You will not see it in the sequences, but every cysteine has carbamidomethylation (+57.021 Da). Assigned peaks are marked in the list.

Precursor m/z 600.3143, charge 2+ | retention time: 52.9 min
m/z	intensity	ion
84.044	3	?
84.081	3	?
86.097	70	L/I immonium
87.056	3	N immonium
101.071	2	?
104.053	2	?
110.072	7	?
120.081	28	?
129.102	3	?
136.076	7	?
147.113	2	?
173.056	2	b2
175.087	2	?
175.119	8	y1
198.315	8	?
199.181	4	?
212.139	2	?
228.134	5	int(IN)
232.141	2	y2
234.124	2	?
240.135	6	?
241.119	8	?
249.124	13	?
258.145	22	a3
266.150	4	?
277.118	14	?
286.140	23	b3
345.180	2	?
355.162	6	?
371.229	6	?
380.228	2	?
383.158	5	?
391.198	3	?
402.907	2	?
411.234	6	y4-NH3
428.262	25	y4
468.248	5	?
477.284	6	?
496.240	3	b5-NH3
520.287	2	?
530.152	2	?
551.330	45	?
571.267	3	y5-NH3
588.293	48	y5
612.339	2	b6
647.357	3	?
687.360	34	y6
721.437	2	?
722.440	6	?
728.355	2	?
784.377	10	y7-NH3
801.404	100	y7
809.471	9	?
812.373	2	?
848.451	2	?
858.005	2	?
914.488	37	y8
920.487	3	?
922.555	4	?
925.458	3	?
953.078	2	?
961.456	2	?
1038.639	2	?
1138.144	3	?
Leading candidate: N[Deamidated]GLINVCPVGR (prob. 0.98)
Mods: deamidation on N1
Molecular formula: C50H86N16O16S
Theoretical neutral mass: 1198.6128 Da
Mass error: +1.0 ppm
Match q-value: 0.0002
Protein's organism: Schistosoma mansoni
Precursor neutral mass: 1198.614 Da
Order not fixed by the main ion series: N1-G2, P8-V9

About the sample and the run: The biological source of the sample is Schistosoma mansoni. Sample conditions: material: esophageal fragment; time: adult, 45 days after mouse infection. The peptides come from proteins digested with trypsin.